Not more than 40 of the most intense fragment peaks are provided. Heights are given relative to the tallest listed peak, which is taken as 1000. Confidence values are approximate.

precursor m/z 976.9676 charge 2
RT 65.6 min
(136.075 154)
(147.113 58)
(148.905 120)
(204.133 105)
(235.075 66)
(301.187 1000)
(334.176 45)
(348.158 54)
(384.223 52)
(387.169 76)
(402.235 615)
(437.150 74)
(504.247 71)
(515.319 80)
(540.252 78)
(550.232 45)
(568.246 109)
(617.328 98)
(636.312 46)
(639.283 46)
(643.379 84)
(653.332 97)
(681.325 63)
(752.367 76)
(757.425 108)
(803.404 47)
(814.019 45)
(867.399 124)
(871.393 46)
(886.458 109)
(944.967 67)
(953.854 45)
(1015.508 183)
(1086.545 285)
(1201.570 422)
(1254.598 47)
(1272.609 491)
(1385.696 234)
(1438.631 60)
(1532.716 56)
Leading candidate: IGYSM[Oxidation]LADAEENGAITPGK
How sure: firm, 99%
Next best: none
Modified residues: oxidation on M5 | Formula: C83H133N21O31S | Monoisotopic mass: 1951.9197 Da | Matched intensity: 89% | Bonds covered: 15 of 18 | Protein match: Cysteine synthase (KIW84_032860, A0A9D5B2F3) | Residues: 117-135 | Organism: Pisum sativum | Residues the ladder does not order: I1-Y3, G13-A14
Identified fragments:
(136.075 154) Imm-Y
(147.113 58) y1
(148.905 120) ?
(204.133 105) y2
(235.075 66) internal-SM[Oxidation]
(301.187 1000) y3
(334.176 45) b3
(348.158 54) internal-SM[Oxidation]L
(384.223 52) y4-18
(387.169 76) ?
(402.235 615) y4
(437.150 74) ?
(504.247 71) b5-64
(515.319 80) y5
(540.252 78) a5
(550.232 45) b5-18
(568.246 109) b5
(617.328 98) b6-64
(636.312 46) ?
(639.283 46) ?
(643.379 84) y7
(653.332 97) a6
(681.325 63) b6
(752.367 76) b7
(757.425 108) y8
(803.404 47) ?
(814.019 45) ?
(867.399 124) b8
(871.393 46) ?
(886.458 109) y9
(944.967 67) prec-64^2
(953.854 45) ?
(1015.508 183) y10
(1086.545 285) y11
(1201.570 422) y12
(1254.598 47) y13-18
(1272.609 491) y13
(1385.696 234) y14
(1438.631 60) ?
(1532.716 56) y15

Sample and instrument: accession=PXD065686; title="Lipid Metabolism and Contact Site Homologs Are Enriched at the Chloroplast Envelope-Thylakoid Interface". The specimen is from Lathyrus oleraceus. Experimental condition: material: chloroplast membrane fraction; extract: sucrose gradient membrane fraction, in-gel tryptic digest. The enzyme used for digestion was trypsin. MS used: Orbitrap Eclipse.